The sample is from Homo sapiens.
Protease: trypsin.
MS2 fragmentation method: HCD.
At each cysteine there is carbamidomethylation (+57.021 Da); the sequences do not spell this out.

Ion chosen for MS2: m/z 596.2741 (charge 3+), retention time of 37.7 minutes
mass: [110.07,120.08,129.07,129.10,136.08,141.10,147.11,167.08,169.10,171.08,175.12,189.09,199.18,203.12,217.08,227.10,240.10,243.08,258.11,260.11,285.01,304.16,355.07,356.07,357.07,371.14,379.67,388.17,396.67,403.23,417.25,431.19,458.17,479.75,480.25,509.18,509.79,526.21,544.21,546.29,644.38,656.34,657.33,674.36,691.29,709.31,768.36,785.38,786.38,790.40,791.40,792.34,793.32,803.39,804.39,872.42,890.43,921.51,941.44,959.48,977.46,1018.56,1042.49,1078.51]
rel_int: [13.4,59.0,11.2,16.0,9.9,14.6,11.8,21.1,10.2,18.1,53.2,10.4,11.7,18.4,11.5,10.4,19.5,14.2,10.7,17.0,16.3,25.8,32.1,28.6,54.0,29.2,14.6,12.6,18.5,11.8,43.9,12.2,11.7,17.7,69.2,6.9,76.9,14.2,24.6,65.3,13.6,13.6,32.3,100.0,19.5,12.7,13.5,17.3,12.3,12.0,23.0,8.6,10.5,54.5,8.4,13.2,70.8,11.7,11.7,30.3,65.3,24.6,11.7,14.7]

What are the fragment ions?
175.12 [y1 +R], 304.16 [y2 +E], 417.25 [y3 +L], 546.29 [y4 +E], 674.36 [y5 +Q], 803.39 [y6 +E], 890.43 [y7 +S], 977.46 [y8 +S], 1078.51 [y9 +T], 260.11 [b2 +QM], 388.17 [b3 +Q], 709.31 [b6 +SSF], 656.34 [y5-H2O], 657.33 [y5-NH3], 785.38 [y6-H2O], 786.38 [y6-NH3], 872.42 [y7-H2O], 243.08 [b2-NH3], 371.14 [b3-NH3], 458.17 [b4-NH3], 691.29 [b6-H2O], 792.34 [b7-H2O], 793.32 [b7-NH3], 171.08 [internal TS-H2O], 189.09 [internal TS], 217.08 [internal SE], 240.10 [internal EQ-H2O], 258.11 [internal EQ], 120.08 [Imm-F]

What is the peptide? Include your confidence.
- QMQSSFTSSEQELER, probability 0.99

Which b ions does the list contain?
b2, b3 and b6.

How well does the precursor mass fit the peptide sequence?
Error in ppm: +9.2 (calculated m/z 596.2686).